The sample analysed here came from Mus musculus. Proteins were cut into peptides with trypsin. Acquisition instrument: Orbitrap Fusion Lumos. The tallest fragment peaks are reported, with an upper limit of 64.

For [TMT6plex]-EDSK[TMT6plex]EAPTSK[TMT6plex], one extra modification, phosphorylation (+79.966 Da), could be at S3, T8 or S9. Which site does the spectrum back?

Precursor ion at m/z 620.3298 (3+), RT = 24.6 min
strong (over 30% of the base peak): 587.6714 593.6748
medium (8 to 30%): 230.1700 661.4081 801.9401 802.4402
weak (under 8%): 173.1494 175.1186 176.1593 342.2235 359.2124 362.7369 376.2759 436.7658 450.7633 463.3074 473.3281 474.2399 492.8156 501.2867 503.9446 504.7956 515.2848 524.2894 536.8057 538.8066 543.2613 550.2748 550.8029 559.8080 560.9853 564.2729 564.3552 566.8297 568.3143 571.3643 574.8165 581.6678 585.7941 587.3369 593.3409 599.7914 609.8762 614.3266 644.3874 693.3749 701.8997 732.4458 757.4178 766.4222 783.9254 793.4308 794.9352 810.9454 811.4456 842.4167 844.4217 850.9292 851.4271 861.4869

Ion evidence (b5^2+ at 564.2729, b6^2+ at 599.7914 and y4 at 661.4081) fits S3, not T8. S3 fits b5^2+ at 564.2729, b6^2+ at 599.7914 and y4 at 661.4081; the alternative, S9, fails to. With the modification at S3, the peptide reads [TMT6plex]-EDS[Phospho]K[TMT6plex]EAPTSK[TMT6plex].

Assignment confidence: 99%
Peak assignments: cleaved tag (230.1700), b1 (359.2124), y1 (376.2759), b4-H3PO4^2+ (450.7633), y2 (463.3074), b2 (474.2399), b5-H3PO4^2+ (515.2848), b3-H3PO4 (543.2613), b6-H3PO4^2+ (550.8029), b5^2+ (564.2729), y3 (564.3552), precursor-H3PO4^3+ (587.6714), b6^2+ (599.7914), y7^2+ (609.8762), precursor-H2O^3+ (614.3266), y4-NH3 (644.3874), y4 (661.4081), y8^2+ (693.3749), y9-H3PO4^2+ (701.8997), y5 (732.4458), y6 (861.4869)